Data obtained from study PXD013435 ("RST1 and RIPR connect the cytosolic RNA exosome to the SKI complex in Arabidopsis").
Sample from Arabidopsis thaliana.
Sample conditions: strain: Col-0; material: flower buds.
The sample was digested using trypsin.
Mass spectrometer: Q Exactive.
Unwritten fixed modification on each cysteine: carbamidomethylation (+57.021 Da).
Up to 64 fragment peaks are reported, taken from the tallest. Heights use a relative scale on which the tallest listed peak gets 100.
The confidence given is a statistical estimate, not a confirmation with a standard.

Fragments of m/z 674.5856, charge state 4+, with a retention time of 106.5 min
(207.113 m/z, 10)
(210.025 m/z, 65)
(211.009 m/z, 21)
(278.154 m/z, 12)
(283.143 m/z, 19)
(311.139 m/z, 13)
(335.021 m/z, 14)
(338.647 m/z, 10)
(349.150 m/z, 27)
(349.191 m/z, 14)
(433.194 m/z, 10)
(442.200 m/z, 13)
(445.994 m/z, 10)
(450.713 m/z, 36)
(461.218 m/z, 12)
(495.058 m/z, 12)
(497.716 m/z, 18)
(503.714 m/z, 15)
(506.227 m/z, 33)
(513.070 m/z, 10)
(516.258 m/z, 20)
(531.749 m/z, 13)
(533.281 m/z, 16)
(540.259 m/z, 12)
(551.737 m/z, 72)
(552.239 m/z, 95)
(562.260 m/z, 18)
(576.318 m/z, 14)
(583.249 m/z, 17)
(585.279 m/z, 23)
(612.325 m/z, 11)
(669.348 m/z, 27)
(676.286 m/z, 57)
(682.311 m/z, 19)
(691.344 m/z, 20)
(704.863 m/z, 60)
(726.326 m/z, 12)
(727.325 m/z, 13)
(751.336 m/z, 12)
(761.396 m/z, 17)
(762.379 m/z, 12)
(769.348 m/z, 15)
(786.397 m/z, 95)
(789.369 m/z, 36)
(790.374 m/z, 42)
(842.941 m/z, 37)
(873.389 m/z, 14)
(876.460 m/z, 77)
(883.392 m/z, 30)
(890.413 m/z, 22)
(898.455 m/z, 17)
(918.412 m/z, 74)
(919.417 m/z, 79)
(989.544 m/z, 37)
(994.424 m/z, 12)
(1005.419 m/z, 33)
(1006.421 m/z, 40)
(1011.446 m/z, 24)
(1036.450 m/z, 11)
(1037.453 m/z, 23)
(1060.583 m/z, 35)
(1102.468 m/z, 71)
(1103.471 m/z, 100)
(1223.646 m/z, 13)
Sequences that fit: {"KDHSDVSNQLYANYAIGKDVQAMK": "99%"}
Formula: C116H183N33O39S; Error: +2.3 ppm; Neutral mass: 2694.313 Da; Stretches of unproven order: K1-D5, G17-K18, V20-Q21, M23-K24
Marked peaks: 278.154 = y2, 349.191 = y3, 576.318 = y5, 691.344 = y6, 876.460 = y8, 989.544 = y9, 1060.583 = y10, 1223.646 = y11, 612.325 = y11 2+, 669.348 = y12 2+, 704.863 = y13 2+, 786.397 = y14 2+, 842.941 = y15 2+, 583.249 = b5, 682.311 = b6, 769.348 = b7, 883.392 = b8, 442.200 = b8 2+, 1011.446 = b9, 506.227 = b9 2+, 898.455 = y16-NH3 2+, 751.336 = b7-H2O, 433.194 = b8-H2O 2+, 994.424 = b9-NH3, 497.716 = b9-NH3 2+, 349.150 = internal-YAN